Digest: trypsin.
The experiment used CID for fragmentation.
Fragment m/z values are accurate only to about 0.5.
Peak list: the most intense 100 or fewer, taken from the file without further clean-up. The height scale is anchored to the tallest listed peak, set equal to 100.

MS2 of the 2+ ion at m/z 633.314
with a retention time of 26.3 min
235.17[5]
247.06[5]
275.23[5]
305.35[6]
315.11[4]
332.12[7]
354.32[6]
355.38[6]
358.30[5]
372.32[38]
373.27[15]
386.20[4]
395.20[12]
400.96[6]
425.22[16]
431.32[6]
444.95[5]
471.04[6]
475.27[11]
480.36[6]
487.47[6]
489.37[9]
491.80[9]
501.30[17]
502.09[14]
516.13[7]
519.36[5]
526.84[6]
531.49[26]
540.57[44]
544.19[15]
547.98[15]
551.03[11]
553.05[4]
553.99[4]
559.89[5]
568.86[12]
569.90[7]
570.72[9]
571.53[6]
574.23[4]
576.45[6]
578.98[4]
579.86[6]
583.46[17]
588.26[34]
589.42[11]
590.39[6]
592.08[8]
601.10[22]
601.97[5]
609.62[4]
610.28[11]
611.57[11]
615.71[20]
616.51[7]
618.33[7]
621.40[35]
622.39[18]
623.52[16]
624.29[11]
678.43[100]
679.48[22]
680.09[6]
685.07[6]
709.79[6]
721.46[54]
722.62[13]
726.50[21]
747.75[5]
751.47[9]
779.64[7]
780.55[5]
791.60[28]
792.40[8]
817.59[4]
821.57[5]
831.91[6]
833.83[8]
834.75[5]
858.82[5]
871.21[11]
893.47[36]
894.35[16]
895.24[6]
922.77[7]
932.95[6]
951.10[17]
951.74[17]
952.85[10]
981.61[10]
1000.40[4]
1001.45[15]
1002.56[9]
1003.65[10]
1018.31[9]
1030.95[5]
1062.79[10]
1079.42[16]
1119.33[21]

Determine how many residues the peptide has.
A total of 11 residues.

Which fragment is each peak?
678.43 → y6
540.57 → y9++
621.40 → y5
588.26 → b5
791.60 → y7
679.48 → y6 iso1
622.39 → y5 iso1
1079.42 → y9
1001.45 → b9-NH3
395.20 → y3
589.42 → b5 iso1
475.27 → b4
1002.56 → b9-NH3 iso1
1018.31 → b9
792.40 → y7 iso1
315.11 → b3
1000.40 → b9-H2O

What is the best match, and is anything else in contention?
VSQC[Carbamidomethyl]LGPEFTK (prob. 0.99)

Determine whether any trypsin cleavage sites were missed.
Missed sites: 0.

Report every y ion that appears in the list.
y3, y5, y6, y7 and y9.

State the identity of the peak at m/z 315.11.
m/z 315.11 is due to b3, that is, the first 3 residues (VSQ), charge 1+.

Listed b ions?
b3, b4, b5 and b9.